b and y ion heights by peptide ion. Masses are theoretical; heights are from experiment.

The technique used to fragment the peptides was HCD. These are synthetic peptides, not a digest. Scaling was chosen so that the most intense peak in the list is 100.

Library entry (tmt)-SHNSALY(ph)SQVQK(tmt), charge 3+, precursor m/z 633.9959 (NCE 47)
227.634	17	b(2)(2+)
284.656	73	b(3)(2+)
317.202	27	b(1)
328.172	100	b(4)(2+)
363.690	40	b(5)(2+)
376.276	80	y(1)
420.232	6	b(6)(2+)
454.261	54	b(2)
504.334	45	y(2)
568.304	20	b(3)
603.403	20	y(3)
655.336	24	b(4)
726.373	30	b(5)
731.461	3	y(4)
818.493	4	y(5)
839.457	9	b(6)

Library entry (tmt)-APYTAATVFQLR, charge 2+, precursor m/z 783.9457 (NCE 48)
175.119	81	y(1)
288.203	14	y(2)
301.207	100	b(1)
398.260	12	b(2)
416.262	11	y(3)
561.323	19	b(3)
563.330	12	y(4)
662.371	41	b(4)
733.408	30	b(5)
763.446	6	y(6)
804.445	24	b(6)
834.483	8	y(7)
905.493	24	b(7)
1004.561	3	b(8)
1006.568	11	y(9)
1169.631	5	y(10)
1266.684	10	y(11)

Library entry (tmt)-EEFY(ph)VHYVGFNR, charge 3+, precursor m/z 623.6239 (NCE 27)
175.119	7	y(1)
289.162	1	y(2)
359.213	3	b(1)
436.230	3	y(3)
446.725	33	y(7)(2+)
488.255	4	b(2)
493.252	31	y(4)
496.259	4	y(8)(2+)
557.744	100	b(6)(2+)
592.320	55	y(5)
617.774	1	y(9)(2+)
635.324	8	b(3)
639.276	45	b(7)(2+)
688.810	21	b(8)(2+)
691.308	4	y(10)(2+)
717.321	6	b(9)(2+)
755.383	44	y(6)
790.855	2	b(10)(2+)
847.876	4	b(11)(2+)
878.353	9	b(4)
892.442	7	y(7)
977.422	13	b(5)
991.511	1	y(8)

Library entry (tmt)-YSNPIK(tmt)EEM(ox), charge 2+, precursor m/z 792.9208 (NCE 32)
166.053	3	y(1)
393.234	53	b(1)
480.266	38	b(2)
496.270	3	y(6)(2+)
581.355	52	b(6)(2+)
594.308	94	b(3)
645.877	69	b(7)(2+)
691.361	17	b(4)
710.398	100	b(8)(2+)
781.396	16	y(4)
804.445	39	b(5)
894.480	3	y(5)
991.533	22	y(6)
1105.576	8	y(7)
1161.703	2	b(6)
1192.608	13	y(8)

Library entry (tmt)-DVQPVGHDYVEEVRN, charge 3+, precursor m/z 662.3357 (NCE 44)
133.061	2	y(1)
289.162	4	y(2)
345.197	82	b(1)
388.230	16	y(3)
444.266	72	b(2)
481.766	2	b(7)(2+)
517.273	5	y(4)
539.280	9	b(8)(2+)
572.324	100	b(3)
620.812	1	b(9)(2+)
646.315	4	y(5)
669.377	8	b(4)
745.384	3	y(6)
768.445	8	b(5)
825.467	8	b(6)
908.447	6	y(7)
1023.474	5	y(8)
1217.555	2	y(10)

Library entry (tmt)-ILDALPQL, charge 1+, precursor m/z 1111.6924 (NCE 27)
343.254	5	b(1)
357.213	6	y(3)
456.338	4	b(2)
470.297	1	y(4)
571.365	18	b(3)
642.402	25	b(4)
755.486	100	b(5)
769.445	1	y(7)
852.539	2	b(6)
980.598	5	b(7)

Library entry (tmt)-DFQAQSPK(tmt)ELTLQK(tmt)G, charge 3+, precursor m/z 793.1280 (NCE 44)
345.197	100	b(1)
433.297	28	y(2)
492.266	36	b(2)
561.356	23	y(3)
620.324	67	b(3)
674.440	15	y(4)
680.885	10	b(8)(2+)
691.361	32	b(4)
736.466	6	y(9)(2+)
745.406	11	b(9)(2+)
775.488	14	y(5)
779.982	3	y(10)(2+)
801.948	4	b(10)(2+)
819.420	29	b(5)
852.472	4	b(11)(2+)
888.572	6	y(6)
906.452	18	b(6)
1003.505	3	b(7)
1017.614	5	y(7)

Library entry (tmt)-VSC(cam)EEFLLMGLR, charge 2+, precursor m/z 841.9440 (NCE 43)
175.119	100	y(1)
288.203	10	y(2)
329.239	58	b(1)
345.224	20	y(3)
416.271	22	b(2)
476.265	15	y(4)
576.301	14	b(3)
589.349	8	y(5)
702.433	5	y(6)
705.344	25	b(4)
834.386	59	b(5)
849.502	13	y(7)
978.544	7	y(8)
981.455	35	b(6)
1094.539	13	b(7)
1107.587	3	y(9)
1207.623	3	b(8)
1267.617	3	y(10)
1354.649	7	y(11)
1508.769	2	b(11)

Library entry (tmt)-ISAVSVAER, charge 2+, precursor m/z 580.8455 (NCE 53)
175.119	100	y(1)
304.162	8	y(2)
343.254	33	b(1)
375.199	7	y(3)
430.286	45	b(2)
474.267	4	y(4)
501.323	60	b(3)
561.299	3	y(5)
600.392	26	b(4)
660.367	1	y(6)
687.424	17	b(5)
731.405	1	y(7)
818.437	4	y(8)

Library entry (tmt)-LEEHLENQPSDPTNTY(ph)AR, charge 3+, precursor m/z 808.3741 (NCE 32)
175.119	9	y(1)
246.156	2	y(2)
343.254	2	b(1)
369.703	65	b(4)(2+)
426.245	26	b(5)(2+)
451.692	10	y(7)(2+)
472.297	8	b(2)
489.186	5	y(3)
490.766	55	b(6)(2+)
509.206	3	y(8)(2+)
547.788	68	b(7)(2+)
590.233	7	y(4)
601.248	23	y(10)(2+)
601.339	23	b(3)
611.817	81	b(8)(2+)
660.343	7	b(9)(2+)
703.859	2	b(10)(2+)
704.276	8	y(5)
738.398	42	b(4)
761.373	21	b(11)(2+)
805.324	6	y(6)
851.482	16	b(5)
902.377	100	y(7)
917.444	2	b(14)(2+)
980.525	12	b(6)
1017.404	9	y(8)
1094.568	11	b(7)
1104.436	13	y(9)
1201.489	55	y(10)
1222.627	11	b(8)
1443.590	4	y(12)

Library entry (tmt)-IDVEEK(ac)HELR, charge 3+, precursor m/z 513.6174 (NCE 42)
175.119	27	y(1)
277.656	20	y(4)(2+)
288.203	41	y(2)
343.254	15	b(1)
362.709	6	y(5)(2+)
417.246	32	y(3)
427.230	2	y(6)(2+)
458.281	100	b(2)
554.305	45	y(4)
557.350	26	b(3)
561.803	1	b(7)(2+)
686.392	26	b(4)
724.410	12	y(5)
815.435	14	b(5)
853.453	8	y(6)
982.495	3	y(7)
985.540	4	b(6)
1196.591	2	y(9)